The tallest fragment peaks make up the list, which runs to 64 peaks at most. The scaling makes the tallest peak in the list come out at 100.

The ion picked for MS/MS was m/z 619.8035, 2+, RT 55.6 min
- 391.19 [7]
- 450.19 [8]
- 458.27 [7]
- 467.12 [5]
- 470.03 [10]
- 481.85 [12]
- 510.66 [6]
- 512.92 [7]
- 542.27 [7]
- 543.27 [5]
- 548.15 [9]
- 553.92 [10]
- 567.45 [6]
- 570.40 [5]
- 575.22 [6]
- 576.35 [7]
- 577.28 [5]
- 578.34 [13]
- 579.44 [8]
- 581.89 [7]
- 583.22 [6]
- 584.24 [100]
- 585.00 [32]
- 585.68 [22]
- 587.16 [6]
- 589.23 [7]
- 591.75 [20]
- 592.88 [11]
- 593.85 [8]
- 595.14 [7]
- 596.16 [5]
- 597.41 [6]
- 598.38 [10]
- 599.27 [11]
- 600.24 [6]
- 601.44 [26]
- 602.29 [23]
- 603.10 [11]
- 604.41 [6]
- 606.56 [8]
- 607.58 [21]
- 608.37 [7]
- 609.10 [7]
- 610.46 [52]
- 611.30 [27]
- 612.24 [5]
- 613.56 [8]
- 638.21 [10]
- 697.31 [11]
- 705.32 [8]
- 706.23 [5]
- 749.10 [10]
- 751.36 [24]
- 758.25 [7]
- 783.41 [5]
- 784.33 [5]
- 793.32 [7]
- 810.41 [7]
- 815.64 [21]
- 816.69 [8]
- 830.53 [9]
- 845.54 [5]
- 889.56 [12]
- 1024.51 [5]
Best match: DVSSVLDQYGR (good, 90%)
Modifications: none
Elemental formula: C52H83N15O20
Mass error: -1.2 ppm
Explained intensity: 16%
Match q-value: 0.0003
Measured neutral mass: 1237.592 Da
Order not fixed by the main ion series: D1-V2, S3-V5, D7-R11
Peak assignments: [(583.22, "b6-18"), (601.44, "b6"), (610.46, "precursor-18^2"), (638.21, "y5"), (751.36, "y6"), (1024.51, "y9")]

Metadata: Only two runs are present: one labelled as a control and one labelled 'PDSSalt', probably a salt treatment or a different sample type. Protease: trypsin. Precursor fragmentation: CID. The fragment scans are low resolution (about ±0.5 m/z).